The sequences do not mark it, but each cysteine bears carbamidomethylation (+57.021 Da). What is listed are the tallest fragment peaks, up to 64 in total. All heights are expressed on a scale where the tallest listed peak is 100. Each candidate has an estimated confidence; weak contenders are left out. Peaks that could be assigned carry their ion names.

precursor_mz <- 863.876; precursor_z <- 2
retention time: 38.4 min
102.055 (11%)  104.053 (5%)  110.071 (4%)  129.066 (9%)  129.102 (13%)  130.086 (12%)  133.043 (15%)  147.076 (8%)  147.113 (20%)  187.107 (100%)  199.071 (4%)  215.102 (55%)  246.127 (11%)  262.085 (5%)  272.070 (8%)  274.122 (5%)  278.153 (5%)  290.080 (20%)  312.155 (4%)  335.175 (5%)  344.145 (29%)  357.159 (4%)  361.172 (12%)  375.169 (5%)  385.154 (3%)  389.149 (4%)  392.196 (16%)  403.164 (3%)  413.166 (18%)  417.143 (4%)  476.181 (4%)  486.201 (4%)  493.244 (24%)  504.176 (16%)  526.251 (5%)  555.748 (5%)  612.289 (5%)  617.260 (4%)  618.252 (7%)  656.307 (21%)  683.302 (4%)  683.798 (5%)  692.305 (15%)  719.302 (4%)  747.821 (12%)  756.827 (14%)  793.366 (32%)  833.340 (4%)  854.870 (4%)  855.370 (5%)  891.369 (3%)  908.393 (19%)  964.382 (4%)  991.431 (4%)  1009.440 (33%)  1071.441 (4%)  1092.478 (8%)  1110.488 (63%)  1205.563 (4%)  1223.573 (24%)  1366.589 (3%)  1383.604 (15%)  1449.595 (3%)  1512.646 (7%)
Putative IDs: no reliable match
Observed mass: 1725.737 Da

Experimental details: The sample was prepared from Mus musculus. Peptides were generated by digestion with trypsin. Tandem mass spectra were obtained by HCD.